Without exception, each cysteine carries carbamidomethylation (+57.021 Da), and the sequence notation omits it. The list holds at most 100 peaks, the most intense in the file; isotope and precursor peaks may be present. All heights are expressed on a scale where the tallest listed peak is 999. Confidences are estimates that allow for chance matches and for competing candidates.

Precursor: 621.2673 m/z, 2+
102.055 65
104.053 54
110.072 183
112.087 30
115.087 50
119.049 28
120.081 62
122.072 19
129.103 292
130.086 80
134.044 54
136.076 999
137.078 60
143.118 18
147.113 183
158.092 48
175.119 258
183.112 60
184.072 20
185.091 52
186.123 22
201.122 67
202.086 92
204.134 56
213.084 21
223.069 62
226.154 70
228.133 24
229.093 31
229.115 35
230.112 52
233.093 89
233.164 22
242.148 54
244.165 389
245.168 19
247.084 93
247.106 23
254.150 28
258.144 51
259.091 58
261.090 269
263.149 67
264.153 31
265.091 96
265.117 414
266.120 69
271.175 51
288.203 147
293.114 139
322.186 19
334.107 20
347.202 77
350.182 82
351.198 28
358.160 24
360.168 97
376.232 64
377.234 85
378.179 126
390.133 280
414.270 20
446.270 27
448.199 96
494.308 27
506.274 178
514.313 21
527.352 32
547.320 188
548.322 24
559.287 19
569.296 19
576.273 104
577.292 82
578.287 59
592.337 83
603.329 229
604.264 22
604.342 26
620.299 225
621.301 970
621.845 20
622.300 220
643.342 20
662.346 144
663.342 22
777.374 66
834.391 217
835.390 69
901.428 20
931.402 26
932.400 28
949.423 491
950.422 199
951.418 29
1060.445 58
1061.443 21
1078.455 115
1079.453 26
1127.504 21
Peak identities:
  102.055 E immonium
  112.087 R-NH3 immonium
  136.076 Y immonium
  137.078 Y immonium isotope
  158.092 y1-NH3+
  175.119 y1+
  183.112 TV-H2O internal
  201.122 TV internal
  265.117 a2+
  266.120 a2+ isotope
  293.114 b2+
  347.202 y3+
  390.133 b3-H2O+
  446.270 y4+
  547.320 y5+
  548.322 y5+ isotope
  662.346 y6+
  777.374 y7+
  834.391 y8+
  835.390 y8+ isotope
  931.402 y9-H2O+
  932.400 y9-NH3+
  949.423 y9+
  950.422 y9+ isotope
  951.418 y9+ 2nd isotope
  1060.445 y10-H2O+
  1061.443 y10-H2O+ isotope
  1078.455 y10+
  1079.453 y10+ isotope
Interpretation: YEDGDDTVATR
Estimated probability: 99%
Modifications: none; Bonds covered: 9 of 10; From protein: Phosphatidylcholine-sterol acyltransferase (LCAT, P04180); Residues: 365-375; Precursor neutral mass: 1240.520 Da; Residues the ladder does not order: A9-T10

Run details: The specimen is from Homo sapiens. The sample: material: liver tissue; method: LC-MS/MS, Q Exactive HF. Ions fragmented via HCD.